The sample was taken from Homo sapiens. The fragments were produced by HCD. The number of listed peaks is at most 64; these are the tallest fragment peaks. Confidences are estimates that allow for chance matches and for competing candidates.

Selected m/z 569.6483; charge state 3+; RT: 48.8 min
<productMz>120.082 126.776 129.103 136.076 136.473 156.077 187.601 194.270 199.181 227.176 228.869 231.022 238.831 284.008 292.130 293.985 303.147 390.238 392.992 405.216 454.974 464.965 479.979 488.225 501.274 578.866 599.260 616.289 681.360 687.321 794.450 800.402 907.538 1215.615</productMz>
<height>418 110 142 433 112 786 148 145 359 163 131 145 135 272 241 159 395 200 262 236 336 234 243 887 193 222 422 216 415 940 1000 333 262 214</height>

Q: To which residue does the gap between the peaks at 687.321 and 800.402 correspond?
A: Spacing 113.081 -> leucine or isoleucine (L/I), residue mass 113.084.

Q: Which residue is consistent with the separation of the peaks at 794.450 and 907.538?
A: The gap equals 113.088 and corresponds to leucine or isoleucine (L/I), which has a residue mass of 113.084.

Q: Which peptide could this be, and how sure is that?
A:
* ILYQYLLLAQGQFH (confidence 99%)

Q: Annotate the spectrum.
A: 794.45 [b6] | 687.32 [y6] | 488.23 [y4] | 156.08 [y1] | 136.08 [imm. Y] | 599.26 [y5-NH3] | 120.08 [imm. F] | 681.36 [b5] | 303.15 [y2] | 199.18 [a2] | 800.40 [y7] | 907.54 [b7] | 292.13 [int(YQ)] | 405.22 [int(LYQ)] | 616.29 [y5] | 390.24 [b3] | 501.27 [b4-NH3] | 227.18 [b2]

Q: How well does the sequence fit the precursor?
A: The theoretical value, m/z 569.6470, yields a relative error of +2.3 ppm.

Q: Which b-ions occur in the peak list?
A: b2, b3, b5, b6 and b7.

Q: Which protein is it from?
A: Cell growth regulator with RING finger domain protein 1 (CGRRF1, Q99675), residues 210 to 223.

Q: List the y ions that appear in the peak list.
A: y1, y2, y4, y5, y6 and y7.